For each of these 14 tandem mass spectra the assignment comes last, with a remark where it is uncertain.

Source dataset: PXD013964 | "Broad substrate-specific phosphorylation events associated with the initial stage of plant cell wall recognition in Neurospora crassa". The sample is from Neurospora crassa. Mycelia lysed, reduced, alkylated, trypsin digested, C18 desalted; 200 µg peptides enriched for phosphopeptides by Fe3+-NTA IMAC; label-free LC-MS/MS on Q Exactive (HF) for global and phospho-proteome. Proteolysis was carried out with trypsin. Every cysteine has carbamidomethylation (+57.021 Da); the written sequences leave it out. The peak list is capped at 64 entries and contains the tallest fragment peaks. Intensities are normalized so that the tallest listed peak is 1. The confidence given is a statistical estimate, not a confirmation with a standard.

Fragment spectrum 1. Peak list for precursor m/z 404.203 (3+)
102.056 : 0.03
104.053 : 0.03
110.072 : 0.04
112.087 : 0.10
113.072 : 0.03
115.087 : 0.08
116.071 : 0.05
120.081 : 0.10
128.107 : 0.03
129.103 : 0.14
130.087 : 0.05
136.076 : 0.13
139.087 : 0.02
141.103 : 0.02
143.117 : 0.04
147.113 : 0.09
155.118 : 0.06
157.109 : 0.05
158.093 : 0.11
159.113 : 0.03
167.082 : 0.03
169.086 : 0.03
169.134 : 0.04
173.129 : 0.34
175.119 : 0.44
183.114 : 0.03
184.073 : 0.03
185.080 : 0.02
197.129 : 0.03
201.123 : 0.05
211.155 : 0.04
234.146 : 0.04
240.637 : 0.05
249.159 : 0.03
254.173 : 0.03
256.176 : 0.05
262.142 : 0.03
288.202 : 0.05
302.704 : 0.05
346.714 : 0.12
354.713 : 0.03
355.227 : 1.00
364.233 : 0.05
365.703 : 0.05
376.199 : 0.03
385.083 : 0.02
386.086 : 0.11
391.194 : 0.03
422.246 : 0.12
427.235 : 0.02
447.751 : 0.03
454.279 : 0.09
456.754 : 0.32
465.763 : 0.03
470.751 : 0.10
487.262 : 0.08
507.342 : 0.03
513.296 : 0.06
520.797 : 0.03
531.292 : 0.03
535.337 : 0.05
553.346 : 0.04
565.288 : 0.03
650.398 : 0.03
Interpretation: SLS(ph)LSRPSQR
Match probability: 0.98
Species: Neurospora crassa
Residues the ladder does not order: S1-L2, S5-R6, P7-Q9
Fragment ions:
175.119  y1
487.262  y4
365.703  y6++
422.246  y7++
201.123  b2
157.109  y1-H2O
158.093  y1-NH3
456.754  y8-H3PO4++
513.296  y9-H3PO4++
183.114  b2-H2O
173.129  a2
454.279  internal LSRP
112.087  immonium R-NH3

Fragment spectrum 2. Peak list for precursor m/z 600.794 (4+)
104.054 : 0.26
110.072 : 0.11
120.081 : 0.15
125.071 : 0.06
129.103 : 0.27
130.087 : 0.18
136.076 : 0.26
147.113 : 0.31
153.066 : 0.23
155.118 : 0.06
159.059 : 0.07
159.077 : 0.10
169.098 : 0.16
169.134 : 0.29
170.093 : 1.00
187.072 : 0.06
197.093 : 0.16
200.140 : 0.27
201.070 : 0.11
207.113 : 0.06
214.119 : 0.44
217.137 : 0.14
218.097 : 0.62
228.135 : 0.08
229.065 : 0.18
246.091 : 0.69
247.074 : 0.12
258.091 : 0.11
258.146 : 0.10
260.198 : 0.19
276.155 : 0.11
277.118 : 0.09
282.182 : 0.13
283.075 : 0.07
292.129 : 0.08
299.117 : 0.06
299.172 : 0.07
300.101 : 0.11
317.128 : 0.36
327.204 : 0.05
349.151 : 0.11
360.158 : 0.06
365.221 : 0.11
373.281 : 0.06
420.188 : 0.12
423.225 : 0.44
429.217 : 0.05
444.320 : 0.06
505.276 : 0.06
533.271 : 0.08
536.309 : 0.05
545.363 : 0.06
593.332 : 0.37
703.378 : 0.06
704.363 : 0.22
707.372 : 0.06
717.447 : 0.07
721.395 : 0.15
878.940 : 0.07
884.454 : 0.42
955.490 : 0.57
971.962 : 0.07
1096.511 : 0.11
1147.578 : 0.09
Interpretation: VNLMDASGAEHKAEDDTATAILK
Match probability: 0.90
Species: Neurospora crassa
Residues the ladder does not order: V1-N2, D5-A6, S7-K12, A13-D16, T17-A18
Fragment ions:
147.113  y1
260.198  y2
373.281  y3
444.320  y4
545.363  y5
717.447  y7
1147.578  y11
878.940  y17++
971.962  y19++
214.119  b2
327.204  b3
129.103  y1-H2O
130.087  y1-NH3
197.093  b2-NH3
104.054  immonium M
110.072  immonium H

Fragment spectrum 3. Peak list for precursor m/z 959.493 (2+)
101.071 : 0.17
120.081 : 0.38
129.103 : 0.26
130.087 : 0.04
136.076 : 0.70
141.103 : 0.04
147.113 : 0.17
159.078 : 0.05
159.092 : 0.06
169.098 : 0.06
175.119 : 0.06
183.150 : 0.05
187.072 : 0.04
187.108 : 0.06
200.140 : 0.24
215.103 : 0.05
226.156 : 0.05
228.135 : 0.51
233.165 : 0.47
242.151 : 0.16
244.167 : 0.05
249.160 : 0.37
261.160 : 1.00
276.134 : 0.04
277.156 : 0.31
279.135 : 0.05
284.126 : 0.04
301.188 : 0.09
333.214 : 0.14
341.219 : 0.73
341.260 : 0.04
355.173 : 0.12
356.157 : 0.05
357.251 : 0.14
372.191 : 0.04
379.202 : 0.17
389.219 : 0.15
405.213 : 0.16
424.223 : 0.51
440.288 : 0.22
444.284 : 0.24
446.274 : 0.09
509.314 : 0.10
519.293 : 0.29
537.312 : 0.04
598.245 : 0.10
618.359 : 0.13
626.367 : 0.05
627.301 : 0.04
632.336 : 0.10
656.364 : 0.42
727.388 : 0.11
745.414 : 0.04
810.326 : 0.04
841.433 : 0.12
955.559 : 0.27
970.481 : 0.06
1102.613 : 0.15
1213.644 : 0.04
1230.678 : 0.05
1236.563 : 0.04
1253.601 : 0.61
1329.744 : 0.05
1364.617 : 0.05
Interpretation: FLYLQPGEENAPDSPIK
Match probability: 0.90
Species: Neurospora crassa
Residues the ladder does not order: F1-L2, P6-E8, P12-D13, P15-I16
Fragment ions:
147.113  y1
357.251  y3
444.284  y4
656.364  y6
727.388  y7
841.433  y8
970.481  y9
1253.601  y12
627.301  y12++
261.160  b2
424.223  b3
537.312  b4
129.103  y1-H2O
130.087  y1-NH3
1236.563  y12-NH3
1364.617  y13-NH3
519.293  b4-H2O
233.165  a2
509.314  a4
141.103  internal AP-CO
159.078  internal GE-CO
169.098  internal AP
187.072  internal GE
242.151  internal LQ
249.160  internal LY-CO
277.156  internal LY
284.126  internal PGE
405.213  internal YLQ
598.245  internal PGEENA
101.071  immonium Q
120.081  immonium F
136.076  immonium Y

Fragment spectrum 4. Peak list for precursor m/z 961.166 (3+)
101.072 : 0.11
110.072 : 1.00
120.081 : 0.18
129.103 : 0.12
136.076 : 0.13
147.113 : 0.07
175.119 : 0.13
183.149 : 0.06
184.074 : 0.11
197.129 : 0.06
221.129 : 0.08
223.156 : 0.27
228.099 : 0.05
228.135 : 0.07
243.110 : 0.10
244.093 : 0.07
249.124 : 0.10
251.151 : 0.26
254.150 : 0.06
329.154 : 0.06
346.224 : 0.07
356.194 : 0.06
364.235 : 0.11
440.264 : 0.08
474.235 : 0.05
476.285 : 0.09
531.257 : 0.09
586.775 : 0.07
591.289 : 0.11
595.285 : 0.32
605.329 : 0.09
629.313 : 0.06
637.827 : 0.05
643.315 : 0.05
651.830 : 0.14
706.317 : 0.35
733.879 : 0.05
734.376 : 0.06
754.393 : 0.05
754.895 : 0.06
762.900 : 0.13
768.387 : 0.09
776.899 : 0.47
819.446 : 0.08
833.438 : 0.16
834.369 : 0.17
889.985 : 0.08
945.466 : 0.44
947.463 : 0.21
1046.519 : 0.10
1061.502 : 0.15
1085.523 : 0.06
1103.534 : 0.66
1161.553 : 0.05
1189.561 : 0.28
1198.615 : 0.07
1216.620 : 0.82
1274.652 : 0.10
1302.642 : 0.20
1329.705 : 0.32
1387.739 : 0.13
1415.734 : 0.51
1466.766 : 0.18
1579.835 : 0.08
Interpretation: GRDYVDQLNQILHILGTPNEETLSR
Match probability: 0.99
Species: Neurospora crassa
Residues the ladder does not order: G1-D3, Y4-V5, P18-N19, T22-S24
Fragment ions:
175.119  y1
476.285  y4
605.329  y5
734.376  y6
945.466  y8
1046.519  y9
1103.534  y10
1216.620  y11
1329.705  y12
1466.766  y13
733.879  y13++
1579.835  y14
329.154  b3
591.289  b5
706.317  b6
834.369  b7
947.463  b8
474.235  b8++
1061.502  b9
531.257  b9++
1189.561  b10
595.285  b10++
1302.642  b11
651.830  b11++
1415.734  b12
776.899  b13++
833.438  b14++
889.985  b15++
1085.523  y10-H2O
1198.615  y11-H2O
586.775  b10-NH3++
643.315  b11-NH3++
768.387  b13-NH3++
1274.652  a11
1387.739  a12
223.156  internal LH-CO
228.135  internal LN
243.110  internal NQ
244.093  internal DQ
251.151  internal LH
356.194  internal QLN
364.235  internal ILH
101.072  immonium Q
110.072  immonium H
136.076  immonium Y

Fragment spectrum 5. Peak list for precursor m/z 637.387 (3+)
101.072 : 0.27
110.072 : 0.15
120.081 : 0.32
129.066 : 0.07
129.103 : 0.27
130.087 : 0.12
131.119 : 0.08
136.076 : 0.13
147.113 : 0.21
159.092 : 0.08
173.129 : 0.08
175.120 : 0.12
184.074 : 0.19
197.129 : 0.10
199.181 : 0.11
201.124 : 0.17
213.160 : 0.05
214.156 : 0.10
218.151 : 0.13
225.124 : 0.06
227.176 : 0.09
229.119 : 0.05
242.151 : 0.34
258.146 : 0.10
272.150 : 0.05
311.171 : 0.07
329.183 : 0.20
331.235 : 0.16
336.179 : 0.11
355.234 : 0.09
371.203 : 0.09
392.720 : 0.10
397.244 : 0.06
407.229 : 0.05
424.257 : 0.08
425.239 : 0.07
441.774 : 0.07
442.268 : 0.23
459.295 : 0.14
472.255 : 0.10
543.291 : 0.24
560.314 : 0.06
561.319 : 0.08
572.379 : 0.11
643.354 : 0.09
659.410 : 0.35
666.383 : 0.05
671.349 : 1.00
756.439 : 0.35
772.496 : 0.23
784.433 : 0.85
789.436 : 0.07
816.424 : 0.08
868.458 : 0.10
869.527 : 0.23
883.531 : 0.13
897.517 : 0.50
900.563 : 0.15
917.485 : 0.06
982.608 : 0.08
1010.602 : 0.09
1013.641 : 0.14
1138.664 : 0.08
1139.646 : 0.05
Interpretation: RVDTAQLLLQISLQLAK
Match probability: 0.99
Species: Neurospora crassa
Residues the ladder does not order: R1-D3
Fragment ions:
147.113  y1
218.151  y2
331.235  y3
459.295  y4
572.379  y5
659.410  y6
772.496  y7
900.563  y8
1013.641  y9
371.203  b3
472.255  b4
543.291  b5
272.150  b5++
671.349  b6
336.179  b6++
784.433  b7
392.720  b7++
897.517  b8
1010.602  b9
1138.664  b10
129.103  y1-H2O
130.087  y1-NH3
201.124  y2-NH3
442.268  y4-NH3
883.531  y8-NH3
441.774  y8-H2O++
120.081  b2-NH3++
561.319  b10-NH3++
643.354  a6
756.439  a7
869.527  a8
982.608  a9
199.181  internal LL-CO
214.156  internal QL-CO
227.176  internal LL
242.151  internal QL
311.171  internal QIS-H2O
329.183  internal QIS
355.234  internal QLL
101.072  immonium Q

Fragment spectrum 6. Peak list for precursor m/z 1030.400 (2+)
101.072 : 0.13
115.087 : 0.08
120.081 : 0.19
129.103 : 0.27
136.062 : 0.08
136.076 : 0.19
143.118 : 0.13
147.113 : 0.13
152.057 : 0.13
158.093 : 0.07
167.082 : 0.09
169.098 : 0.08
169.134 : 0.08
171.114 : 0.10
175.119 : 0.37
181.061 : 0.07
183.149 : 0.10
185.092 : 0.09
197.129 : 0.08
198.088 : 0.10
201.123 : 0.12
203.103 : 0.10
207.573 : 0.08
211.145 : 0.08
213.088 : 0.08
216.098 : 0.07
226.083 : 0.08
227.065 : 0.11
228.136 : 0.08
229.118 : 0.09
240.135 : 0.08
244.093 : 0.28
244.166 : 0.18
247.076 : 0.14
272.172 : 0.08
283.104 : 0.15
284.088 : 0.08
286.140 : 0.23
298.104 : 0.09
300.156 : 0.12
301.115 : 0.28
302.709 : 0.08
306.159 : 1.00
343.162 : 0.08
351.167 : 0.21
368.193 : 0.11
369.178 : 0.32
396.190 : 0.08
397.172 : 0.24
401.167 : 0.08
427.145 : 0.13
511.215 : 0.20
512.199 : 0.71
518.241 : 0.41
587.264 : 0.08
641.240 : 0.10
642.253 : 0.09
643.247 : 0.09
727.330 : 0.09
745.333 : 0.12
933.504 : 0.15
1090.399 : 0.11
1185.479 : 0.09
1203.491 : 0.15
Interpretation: QDGIDMVLDDDASS(ph)PDMR
Match probability: 0.95
Species: Neurospora crassa
Residues the ladder does not order: Q1-D2, I4-S14, P15-D16
Fragment ions:
175.119  y1
306.159  y2
518.241  y4
244.093  b2
301.115  b3
158.093  y1-NH3
587.264  y5-H3PO4
745.333  y7-H3PO4
1203.491  y11-H3PO4
226.083  b2-H2O
227.065  b2-NH3
283.104  b3-H2O
284.088  b3-NH3
396.190  b4-H2O
397.172  b4-NH3
511.215  b5-H2O
512.199  b5-NH3
642.253  b6-H2O
643.247  b6-NH3
101.072  a1
216.098  a2
143.118  internal GI-CO
171.114  internal GI
185.092  internal PD-CO
201.123  internal ID-CO
213.088  internal PD
229.118  internal ID
247.076  internal DM
286.140  internal DGI
401.167  internal DGID

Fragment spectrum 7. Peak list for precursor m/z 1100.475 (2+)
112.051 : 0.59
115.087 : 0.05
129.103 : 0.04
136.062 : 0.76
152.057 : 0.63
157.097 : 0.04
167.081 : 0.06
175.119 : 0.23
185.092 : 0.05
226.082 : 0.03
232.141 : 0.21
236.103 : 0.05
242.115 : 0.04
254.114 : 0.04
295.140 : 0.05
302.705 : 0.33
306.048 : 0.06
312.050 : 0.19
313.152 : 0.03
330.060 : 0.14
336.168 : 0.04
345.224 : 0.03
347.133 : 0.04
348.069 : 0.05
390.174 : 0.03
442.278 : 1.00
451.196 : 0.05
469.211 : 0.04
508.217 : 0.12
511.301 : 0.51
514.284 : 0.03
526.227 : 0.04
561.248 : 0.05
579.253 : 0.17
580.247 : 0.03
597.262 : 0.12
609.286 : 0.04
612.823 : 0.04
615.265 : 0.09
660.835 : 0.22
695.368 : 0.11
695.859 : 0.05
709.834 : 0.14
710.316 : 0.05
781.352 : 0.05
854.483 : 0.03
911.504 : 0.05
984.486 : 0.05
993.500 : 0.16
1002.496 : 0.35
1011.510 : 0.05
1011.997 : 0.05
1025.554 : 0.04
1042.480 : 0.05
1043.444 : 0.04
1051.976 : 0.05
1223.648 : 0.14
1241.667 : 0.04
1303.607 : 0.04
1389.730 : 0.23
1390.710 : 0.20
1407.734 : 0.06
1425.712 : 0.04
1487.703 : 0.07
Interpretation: AGPSSSGAPS(ph)PTNGGSAKS(ph)PLGR
Match probability: 0.80
Next best: AGPSS(ph)SGAPSPTNGGSAKS(ph)PLGR (confidence 0.10); AGPSSS(ph)GAPSPTNGGSAKS(ph)PLGR (confidence 0.05)
Species: Neurospora crassa
Fragment ions, assuming the first:
175.119  y1
232.141  y2
345.224  y3
442.278  y4
609.286  y5
313.152  b4
615.265  b8
511.301  y5-H3PO4
854.483  y9-H3PO4
911.504  y10-H3PO4
1025.554  y11-H3PO4
1223.648  y13-H3PO4
1303.607  y13-H2O
1487.703  y15-H3PO4
295.140  b4-H2O
469.211  b6-H2O
526.227  b7-H2O
597.262  b8-H2O
781.352  b10-H3PO4
242.115  internal GPS

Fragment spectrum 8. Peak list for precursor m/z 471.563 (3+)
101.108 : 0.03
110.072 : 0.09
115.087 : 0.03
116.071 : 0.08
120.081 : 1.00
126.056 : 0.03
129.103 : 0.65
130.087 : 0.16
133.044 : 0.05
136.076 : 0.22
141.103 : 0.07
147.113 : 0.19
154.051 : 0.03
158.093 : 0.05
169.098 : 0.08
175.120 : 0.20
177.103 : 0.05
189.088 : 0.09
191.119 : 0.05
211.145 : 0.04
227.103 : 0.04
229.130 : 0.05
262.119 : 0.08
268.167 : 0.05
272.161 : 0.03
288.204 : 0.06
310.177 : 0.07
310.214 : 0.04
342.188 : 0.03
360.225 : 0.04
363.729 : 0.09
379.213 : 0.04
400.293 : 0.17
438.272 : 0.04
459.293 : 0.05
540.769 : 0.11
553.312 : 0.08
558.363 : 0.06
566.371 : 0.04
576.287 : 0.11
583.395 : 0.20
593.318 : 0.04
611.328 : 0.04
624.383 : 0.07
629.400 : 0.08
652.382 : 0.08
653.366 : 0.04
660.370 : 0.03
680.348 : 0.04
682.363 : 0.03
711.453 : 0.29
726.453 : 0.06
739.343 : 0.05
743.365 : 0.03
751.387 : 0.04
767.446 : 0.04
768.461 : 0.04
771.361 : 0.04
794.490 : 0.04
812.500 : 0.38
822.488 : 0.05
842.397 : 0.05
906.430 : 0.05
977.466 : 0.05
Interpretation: GGFAGGARPATCYK
Match probability: 0.90
Species: Neurospora crassa
Residues the ladder does not order: G1-F3, G5-R8, P9-C12
Fragment ions:
147.113  y1
310.177  y2
739.343  y6
540.769  y10++
576.287  y11++
262.119  b3
129.103  y1-H2O
130.087  y1-NH3
342.188  internal GGAR
101.108  immonium K
120.081  immonium F
133.044  immonium C(cam)
136.076  immonium Y

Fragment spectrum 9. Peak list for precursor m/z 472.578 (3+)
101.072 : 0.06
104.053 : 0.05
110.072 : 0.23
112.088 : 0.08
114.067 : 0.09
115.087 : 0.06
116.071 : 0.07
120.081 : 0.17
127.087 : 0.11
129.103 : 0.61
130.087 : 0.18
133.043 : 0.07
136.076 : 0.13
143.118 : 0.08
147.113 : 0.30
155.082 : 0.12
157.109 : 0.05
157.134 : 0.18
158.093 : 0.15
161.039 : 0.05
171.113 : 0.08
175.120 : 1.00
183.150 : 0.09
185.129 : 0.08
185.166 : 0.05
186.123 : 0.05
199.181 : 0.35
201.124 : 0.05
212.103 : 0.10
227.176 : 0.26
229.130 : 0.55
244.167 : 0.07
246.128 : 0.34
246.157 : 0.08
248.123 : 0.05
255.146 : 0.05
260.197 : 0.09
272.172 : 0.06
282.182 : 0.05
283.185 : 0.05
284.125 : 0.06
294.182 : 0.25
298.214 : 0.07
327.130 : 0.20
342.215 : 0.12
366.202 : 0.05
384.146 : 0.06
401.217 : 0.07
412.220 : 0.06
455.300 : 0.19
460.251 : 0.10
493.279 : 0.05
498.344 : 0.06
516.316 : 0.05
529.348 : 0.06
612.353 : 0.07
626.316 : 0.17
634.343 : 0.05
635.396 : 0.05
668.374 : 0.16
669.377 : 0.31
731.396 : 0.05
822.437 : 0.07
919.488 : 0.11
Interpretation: LGPNDPGEKVDFK
Match probability: 0.90
Species: Neurospora crassa
Residues the ladder does not order: L1-G2, P3-D5, G7-D11
Fragment ions:
147.113  y1
294.182  y2
822.437  y7
919.488  y8
460.251  y8++
171.113  b2
129.103  y1-H2O
130.087  y1-NH3
246.128  y4-NH3++
143.118  a2
284.125  internal PGE
327.130  internal PND
412.220  internal PGEK
626.316  internal PGEKVD
120.081  immonium F

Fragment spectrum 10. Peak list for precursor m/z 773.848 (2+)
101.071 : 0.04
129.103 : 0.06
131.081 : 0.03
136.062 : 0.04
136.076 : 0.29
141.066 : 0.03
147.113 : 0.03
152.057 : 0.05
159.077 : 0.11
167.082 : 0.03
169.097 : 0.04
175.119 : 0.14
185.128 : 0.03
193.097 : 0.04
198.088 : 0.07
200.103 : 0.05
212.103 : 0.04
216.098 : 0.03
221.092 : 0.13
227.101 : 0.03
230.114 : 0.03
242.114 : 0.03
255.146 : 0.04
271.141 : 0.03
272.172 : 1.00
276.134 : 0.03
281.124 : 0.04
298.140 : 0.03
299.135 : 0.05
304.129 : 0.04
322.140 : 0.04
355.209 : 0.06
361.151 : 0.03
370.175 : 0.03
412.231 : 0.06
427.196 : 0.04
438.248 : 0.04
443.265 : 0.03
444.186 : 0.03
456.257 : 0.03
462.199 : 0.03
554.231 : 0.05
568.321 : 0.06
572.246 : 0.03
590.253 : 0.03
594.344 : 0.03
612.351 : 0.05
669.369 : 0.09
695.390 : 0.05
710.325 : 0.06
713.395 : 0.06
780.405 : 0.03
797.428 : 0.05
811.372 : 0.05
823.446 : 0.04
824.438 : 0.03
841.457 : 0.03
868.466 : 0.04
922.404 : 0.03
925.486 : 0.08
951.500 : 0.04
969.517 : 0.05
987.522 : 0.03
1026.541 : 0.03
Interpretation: YGTGTGAQTGVTT(ph)PR
Match probability: 0.98
Species: Neurospora crassa
Residues the ladder does not order: Y1-G2, G4-Q8, G10-V11, T12-T13
Fragment ions:
175.119  y1
272.172  y2
554.231  y4
710.325  y6
811.372  y7
221.092  b2
322.140  b3
255.146  y2-NH3
355.209  y3-H3PO4
456.257  y4-H3PO4
612.351  y6-H3PO4
713.395  y7-H3PO4
841.457  y8-H3PO4
922.404  y8-NH3
969.517  y10-H3PO4
304.129  b3-H2O
361.151  b4-H2O
462.199  b5-H2O
590.253  b7-H2O
193.097  a2
131.081  internal GT-CO
141.066  internal GT-H2O
159.077  internal GT
198.088  internal GTG-H2O
200.103  internal AQ
212.103  internal QT-H2O
216.098  internal GTG
230.114  internal QT
101.071  immonium Q
136.076  immonium Y

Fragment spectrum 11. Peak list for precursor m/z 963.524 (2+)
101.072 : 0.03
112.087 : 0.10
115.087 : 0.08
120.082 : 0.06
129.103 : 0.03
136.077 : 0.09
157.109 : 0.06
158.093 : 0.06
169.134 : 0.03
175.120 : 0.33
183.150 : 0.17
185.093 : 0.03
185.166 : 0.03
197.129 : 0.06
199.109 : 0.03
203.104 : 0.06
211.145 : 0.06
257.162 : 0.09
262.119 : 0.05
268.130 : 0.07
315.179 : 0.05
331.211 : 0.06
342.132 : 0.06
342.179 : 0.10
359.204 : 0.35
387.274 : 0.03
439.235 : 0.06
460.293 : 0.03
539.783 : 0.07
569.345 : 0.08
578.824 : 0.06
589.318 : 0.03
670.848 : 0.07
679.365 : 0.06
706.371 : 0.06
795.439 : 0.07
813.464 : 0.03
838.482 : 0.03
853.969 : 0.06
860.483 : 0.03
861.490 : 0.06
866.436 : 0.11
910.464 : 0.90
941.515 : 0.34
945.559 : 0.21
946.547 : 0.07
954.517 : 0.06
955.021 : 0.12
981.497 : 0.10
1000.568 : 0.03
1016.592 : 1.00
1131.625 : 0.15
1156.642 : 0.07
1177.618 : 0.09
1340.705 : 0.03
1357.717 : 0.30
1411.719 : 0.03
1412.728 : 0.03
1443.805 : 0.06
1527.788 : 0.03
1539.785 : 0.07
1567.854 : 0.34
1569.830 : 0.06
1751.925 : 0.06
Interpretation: TTRPLPEDAPVYAQIVR
Match probability: 0.99
Species: Neurospora crassa
Residues the ladder does not order: P4-L5, P6-E7, I15-V16
Fragment ions:
175.120  y1
387.274  y3
945.559  y8
1016.592  y9
1131.625  y10
1357.717  y12
679.365  y12++
1567.854  y14
203.104  b2
359.204  b3
569.345  b5
795.439  b7
910.464  b8
981.497  b9
539.783  b10++
1177.618  b11
589.318  b11++
1340.705  b12
670.848  b12++
1411.719  b13
706.371  b13++
1539.785  b14
1751.925  b16
157.109  y1-H2O
158.093  y1-NH3
257.162  y2-NH3
853.969  y15-NH3++
185.093  b2-H2O
342.179  b3-NH3
439.235  b4-NH3
331.211  a3
954.517  precursor-H2O++
955.021  precursor-NH3++
169.134  internal PV-CO
183.150  internal PL-CO
197.129  internal PV
211.145  internal PL
342.132  internal PED
101.072  immonium Q
112.087  immonium R-NH3
136.077  immonium Y
1412.728  b13 iso1

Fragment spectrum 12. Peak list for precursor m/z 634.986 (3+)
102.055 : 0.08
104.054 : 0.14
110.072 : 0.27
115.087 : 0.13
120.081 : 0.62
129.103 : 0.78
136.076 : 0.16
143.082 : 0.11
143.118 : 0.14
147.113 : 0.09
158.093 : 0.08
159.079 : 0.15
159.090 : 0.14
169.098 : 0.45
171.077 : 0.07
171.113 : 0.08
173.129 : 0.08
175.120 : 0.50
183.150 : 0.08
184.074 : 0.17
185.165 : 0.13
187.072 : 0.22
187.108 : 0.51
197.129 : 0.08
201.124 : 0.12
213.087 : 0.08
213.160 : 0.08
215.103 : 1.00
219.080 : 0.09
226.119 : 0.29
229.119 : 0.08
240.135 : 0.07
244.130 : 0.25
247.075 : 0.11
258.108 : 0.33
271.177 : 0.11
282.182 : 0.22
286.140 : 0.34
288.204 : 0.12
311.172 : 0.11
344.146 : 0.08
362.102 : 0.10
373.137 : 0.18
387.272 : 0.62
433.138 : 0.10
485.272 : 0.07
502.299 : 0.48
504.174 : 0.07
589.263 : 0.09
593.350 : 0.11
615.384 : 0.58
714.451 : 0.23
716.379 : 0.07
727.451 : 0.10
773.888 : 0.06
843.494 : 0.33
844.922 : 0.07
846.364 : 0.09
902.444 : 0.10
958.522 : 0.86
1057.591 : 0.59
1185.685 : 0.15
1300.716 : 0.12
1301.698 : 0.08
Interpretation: VDAADMDKVDEVIDVLR
Match probability: 0.99
Species: Neurospora crassa
Residues the ladder does not order: none
Fragment ions:
175.120  y1
288.204  y2
387.272  y3
502.299  y4
615.384  y5
714.451  y6
843.494  y7
958.522  y8
1057.591  y9
1185.685  y10
593.350  y10++
1300.716  y11
716.379  y12++
773.888  y13++
902.444  y16++
215.103  b2
286.140  b3
846.364  b8
158.093  y1-NH3
271.177  y2-NH3
485.272  y4-NH3
187.108  a2
115.087  internal AA-CO
143.082  internal AA
185.165  internal VI-CO
187.072  internal DA
201.124  internal EV-CO
213.160  internal VI
219.080  internal DM-CO
229.119  internal EV
244.130  internal DK
247.075  internal DM
258.108  internal DAA
344.146  internal VDE
362.102  internal DMD
373.137  internal DAAD
433.138  internal ADMD
102.055  immonium E
104.054  immonium M

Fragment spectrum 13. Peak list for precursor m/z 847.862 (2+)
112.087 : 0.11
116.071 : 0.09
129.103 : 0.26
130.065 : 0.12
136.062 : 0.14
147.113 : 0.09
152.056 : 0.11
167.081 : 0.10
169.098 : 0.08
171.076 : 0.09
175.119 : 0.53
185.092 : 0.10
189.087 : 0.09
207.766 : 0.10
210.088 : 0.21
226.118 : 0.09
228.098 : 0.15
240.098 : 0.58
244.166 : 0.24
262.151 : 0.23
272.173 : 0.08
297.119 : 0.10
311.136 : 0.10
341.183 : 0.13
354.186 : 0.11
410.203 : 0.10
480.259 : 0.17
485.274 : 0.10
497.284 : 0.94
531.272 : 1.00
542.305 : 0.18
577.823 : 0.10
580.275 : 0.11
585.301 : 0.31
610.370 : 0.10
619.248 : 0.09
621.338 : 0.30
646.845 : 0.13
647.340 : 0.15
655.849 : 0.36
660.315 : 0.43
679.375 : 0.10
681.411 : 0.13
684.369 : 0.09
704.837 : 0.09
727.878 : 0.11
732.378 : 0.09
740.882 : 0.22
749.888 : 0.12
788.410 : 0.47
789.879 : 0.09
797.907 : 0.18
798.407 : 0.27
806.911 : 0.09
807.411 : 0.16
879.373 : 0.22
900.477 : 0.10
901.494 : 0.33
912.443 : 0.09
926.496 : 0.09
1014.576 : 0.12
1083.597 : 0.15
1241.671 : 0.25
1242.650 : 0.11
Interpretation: STS(ph)SAS(ph)LLKEPAGMR
Match probability: 0.95
Species: Neurospora crassa
Residues the ladder does not order: S1-T2, S3-S6, P11-M14
Fragment ions:
175.119  y1
531.272  y5
660.315  y6
788.410  y7
901.494  y8
1014.576  y9
189.087  b2
1083.597  y10-H3PO4
542.305  y10-H3PO4++
577.823  y11-H3PO4++
1241.671  y12-H3PO4
621.338  y12-H3PO4++
704.837  y13-H3PO4++
171.076  b2-H2O
226.118  internal PAG
112.087  immonium R-NH3

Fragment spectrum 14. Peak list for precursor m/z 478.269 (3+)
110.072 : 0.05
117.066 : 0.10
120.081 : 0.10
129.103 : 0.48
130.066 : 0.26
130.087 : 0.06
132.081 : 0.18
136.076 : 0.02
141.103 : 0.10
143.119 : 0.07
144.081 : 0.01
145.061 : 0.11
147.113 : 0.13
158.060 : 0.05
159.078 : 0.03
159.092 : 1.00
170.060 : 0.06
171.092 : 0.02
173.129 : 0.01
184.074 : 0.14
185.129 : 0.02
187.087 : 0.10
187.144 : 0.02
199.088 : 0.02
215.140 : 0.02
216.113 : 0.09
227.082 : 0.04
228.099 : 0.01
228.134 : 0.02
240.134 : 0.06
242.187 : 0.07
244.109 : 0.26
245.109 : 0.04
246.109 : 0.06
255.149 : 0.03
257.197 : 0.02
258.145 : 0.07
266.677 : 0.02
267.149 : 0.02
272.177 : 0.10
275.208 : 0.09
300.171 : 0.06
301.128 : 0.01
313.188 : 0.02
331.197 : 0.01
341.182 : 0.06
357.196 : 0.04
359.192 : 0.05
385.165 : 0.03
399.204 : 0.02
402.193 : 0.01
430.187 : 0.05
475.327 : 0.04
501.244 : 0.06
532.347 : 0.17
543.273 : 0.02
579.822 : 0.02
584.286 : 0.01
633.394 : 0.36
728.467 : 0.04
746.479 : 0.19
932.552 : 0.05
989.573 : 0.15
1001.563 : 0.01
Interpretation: SGLWGWLTGSLKK
Match probability: 0.99
Species: Neurospora crassa
Residues the ladder does not order: S1-G2, S10-L11
Fragment ions:
147.113  y1
275.208  y2
475.327  y4
532.347  y5
266.677  y5++
633.394  y6
746.479  y7
932.552  y8
989.573  y9
145.061  b2
258.145  b3
501.244  b5
129.103  y1-H2O
130.087  y1-NH3
257.197  y2-H2O
728.467  y7-H2O
579.822  y10-NH3++
240.134  b3-H2O
117.066  a2
159.078  internal TG
187.144  internal LT-CO
215.140  internal LT
216.113  internal WG-CO
228.099  internal TGS-H2O
242.187  internal LK
244.109  internal WG
246.109  internal TGS
272.177  internal LW-CO
300.171  internal LW
359.192  internal LTGS
430.187  internal WGW
543.273  internal LWGW
159.092  immonium W